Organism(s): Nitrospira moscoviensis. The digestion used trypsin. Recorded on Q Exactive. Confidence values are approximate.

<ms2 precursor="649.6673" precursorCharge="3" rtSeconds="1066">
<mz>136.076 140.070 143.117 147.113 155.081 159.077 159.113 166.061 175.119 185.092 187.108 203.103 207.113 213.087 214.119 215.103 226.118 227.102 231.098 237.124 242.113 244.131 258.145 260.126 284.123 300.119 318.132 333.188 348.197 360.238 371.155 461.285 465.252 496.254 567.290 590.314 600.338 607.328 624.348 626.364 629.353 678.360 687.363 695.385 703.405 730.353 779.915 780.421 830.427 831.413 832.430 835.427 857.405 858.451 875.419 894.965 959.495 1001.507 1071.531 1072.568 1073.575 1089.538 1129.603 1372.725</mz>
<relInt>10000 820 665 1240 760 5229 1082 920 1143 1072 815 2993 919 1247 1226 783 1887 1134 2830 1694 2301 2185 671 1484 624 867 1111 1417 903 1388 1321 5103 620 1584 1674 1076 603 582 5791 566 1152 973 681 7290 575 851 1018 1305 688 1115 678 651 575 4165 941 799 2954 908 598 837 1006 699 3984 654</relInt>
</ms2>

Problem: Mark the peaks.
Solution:
ion	m/z
imm(Y)	136.076
y6	695.385
y5	624.348
b2	159.077
y4	461.285
y7	858.451
y10	1129.603
int(TE-28)	203.103
y8	959.495
int(TE)	231.098
b3-18	242.113
int(DK)	244.131
b3	260.126
y3	360.238
b4-18	371.155
y14^2 13C	780.421
int(TE-18)	213.087
y1	147.113
y11^2	629.353
int(TES)	318.132
int(SV-28)	159.113
y14^2	779.915
y9 13C	1073.575
y6-17	678.360
b9	875.419
y6^2	348.197
int(TES-18)	300.119
y9	1072.568
int(SV)	187.108
y16^2	894.965
int(VD)	215.103
b11	1089.538
y12	1372.725
y15-18^2	835.427
b11-18	1071.531
y5-17	607.328
b9-18	857.405

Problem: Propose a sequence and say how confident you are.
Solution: SATESVDKGLTYAYTGRK [secure]

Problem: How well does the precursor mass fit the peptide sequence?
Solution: Against the calculated m/z of 649.6654, the error is +2.8 ppm.